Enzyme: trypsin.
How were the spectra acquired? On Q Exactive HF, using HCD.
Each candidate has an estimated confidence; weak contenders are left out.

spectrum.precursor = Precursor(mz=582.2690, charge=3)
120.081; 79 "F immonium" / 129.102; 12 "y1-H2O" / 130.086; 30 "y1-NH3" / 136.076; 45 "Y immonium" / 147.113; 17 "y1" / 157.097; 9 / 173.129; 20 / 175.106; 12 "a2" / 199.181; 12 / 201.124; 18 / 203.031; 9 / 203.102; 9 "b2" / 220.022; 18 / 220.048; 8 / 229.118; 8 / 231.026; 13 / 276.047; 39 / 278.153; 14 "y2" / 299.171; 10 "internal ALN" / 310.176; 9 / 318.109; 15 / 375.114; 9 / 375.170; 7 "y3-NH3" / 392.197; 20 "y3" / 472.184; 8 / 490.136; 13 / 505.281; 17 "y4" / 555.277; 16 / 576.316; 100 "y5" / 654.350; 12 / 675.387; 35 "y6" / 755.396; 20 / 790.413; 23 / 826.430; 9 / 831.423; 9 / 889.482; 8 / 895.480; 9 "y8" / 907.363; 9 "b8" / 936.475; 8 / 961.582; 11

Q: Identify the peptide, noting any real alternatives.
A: TTTM[Oxidation]HDFGYVALNMK (0.90)